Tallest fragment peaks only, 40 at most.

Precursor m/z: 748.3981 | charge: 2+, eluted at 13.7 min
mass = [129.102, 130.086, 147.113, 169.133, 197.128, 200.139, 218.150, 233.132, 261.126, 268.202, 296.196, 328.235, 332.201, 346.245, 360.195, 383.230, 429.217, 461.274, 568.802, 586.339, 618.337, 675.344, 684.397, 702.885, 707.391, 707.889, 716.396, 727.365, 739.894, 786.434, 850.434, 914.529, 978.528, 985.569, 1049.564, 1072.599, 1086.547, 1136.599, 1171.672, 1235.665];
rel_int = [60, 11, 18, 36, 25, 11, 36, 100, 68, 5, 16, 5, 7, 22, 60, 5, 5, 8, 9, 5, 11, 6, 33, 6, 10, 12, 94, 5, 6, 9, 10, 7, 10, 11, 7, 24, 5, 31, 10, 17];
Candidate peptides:
#1 M[Oxidation]LVSAKEM[Oxidation]LDKAK - firm, 99%
Modified residues: oxidation on M1 and oxidation on M8; Molecular formula: C63H114N16O21S2; Matched intensity: 87%; Organism: Roseburia intestinalis; Neutral mass: 1494.782 Da
Fragment matches: 233.13: a2, 716.40: parent-CH4SO²⁺, 261.13: b2, 360.20: b3, 129.10: y1-H2O, 218.15: y2, 1136.60: y10, 197.13: b2-CH4SO, 1072.60: y10-CH4SO, 346.25: y3, 147.11: y1, 1235.67: y11, 296.20: b3-CH4SO, 130.09: y1-NH3, 200.14: y2-H2O, 618.34: y11²⁺, 985.57: y9-CH4SO, 850.43: y7, 978.53: y8, 1171.67: y11-CH4SO, 786.43: y7-CH4SO, 568.80: y10²⁺, 461.27: y4, 1049.56: y9, 914.53: y8-CH4SO, 332.20: a3, 675.34: b12²⁺, 429.22: b4-H2O, 586.34: y11-CH4SO²⁺, 1086.55: b10-CH4SO, 383.23: b4-CH4SO, 328.24: y3-H2O

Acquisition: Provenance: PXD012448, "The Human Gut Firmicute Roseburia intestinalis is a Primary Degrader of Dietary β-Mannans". The sample was sourced from Roseburia intestinalis L1-82. Sample conditions: strain: L1-82; genome: PRJNA30005; medium: YCFA with 0.5% glucose; time: mid-exponential phase. Protein digestion was performed with trypsin. Recorded with HCD fragmentation (instrument: Q Exactive).